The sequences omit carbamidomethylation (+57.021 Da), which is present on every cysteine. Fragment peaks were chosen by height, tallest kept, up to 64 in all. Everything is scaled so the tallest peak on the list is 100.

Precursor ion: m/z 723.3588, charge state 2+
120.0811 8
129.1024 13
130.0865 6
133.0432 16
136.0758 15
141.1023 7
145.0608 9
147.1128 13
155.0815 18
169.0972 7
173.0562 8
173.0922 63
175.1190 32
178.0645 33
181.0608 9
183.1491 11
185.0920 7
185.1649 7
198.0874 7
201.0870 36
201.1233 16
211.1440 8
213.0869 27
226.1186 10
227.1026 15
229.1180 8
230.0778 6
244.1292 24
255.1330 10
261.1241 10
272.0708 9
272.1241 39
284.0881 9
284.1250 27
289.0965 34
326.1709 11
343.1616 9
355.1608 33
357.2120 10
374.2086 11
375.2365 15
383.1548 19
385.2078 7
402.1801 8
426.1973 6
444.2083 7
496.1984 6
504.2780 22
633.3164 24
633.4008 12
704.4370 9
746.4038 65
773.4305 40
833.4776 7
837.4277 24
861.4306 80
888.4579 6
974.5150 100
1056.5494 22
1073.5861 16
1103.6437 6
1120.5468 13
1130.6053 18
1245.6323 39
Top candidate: LPDPADPLAYAM[Oxidation]R, 90%
Modified residues: oxidation on M12
Molecular formula: C64H100N16O20S
Mass error: +0.7 ppm
Bonds covered: 4 of 12
Stretches of unproven order: L1-P2, P4-D6, P7-M12
Identified fragments: 136.0758 [immonium Y], 175.1190 [y1], 183.1491 [a2], 211.1440 [b2], 326.1709 [b3], 773.4305 [y7-CH4SO], 837.4277 [y7], 888.4579 [y8-CH4SO], 1056.5494 [y10-CH4SO], 1120.5468 [y10]

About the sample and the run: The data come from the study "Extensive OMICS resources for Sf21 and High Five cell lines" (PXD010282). Organisms in this study: Spodoptera frugiperda and Trichoplusia ni. Recorded for this sample: strain: Sf21; material: cells; extract: tryptic peptides, high pH reversed-phase prefractionated; method: MaxQuant Andromeda peak list, HCD FTMS. Protein digestion was performed with trypsin. The peak lists were processed by MaxQuant, which moves fragments of known charge to their 1+ m/z.